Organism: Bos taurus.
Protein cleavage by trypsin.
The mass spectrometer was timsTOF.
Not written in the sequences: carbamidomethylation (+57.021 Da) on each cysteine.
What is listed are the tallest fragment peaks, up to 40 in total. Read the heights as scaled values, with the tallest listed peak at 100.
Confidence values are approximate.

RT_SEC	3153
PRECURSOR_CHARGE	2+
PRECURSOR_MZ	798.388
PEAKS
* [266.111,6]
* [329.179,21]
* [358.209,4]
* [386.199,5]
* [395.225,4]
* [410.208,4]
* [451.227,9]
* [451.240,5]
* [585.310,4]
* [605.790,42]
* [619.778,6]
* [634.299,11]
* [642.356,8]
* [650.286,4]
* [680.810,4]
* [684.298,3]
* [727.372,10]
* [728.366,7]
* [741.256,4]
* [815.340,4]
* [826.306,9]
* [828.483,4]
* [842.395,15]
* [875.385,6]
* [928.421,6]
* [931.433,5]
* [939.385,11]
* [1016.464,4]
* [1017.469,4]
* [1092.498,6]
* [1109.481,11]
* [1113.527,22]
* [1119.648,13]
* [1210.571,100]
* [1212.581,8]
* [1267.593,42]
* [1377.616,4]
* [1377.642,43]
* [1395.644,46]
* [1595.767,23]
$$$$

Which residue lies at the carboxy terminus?
Arginine (R)

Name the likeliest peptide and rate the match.
TVQGPPSSDYIFER
Estimated probability: 99%

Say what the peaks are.
451.23 y3; 727.37 y5; 842.40 y6; 1016.46 y8; 1113.53 y9; 1210.57 y10; 605.79 y10 2+; 1267.59 y11; 634.30 y11 2+; 1395.64 y12; 329.18 b3; 386.20 b4; 1377.64 y12-H2O; 358.21 a4; 1595.77 parent; 1017.47 y8 M+1

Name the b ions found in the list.
b3 and b4.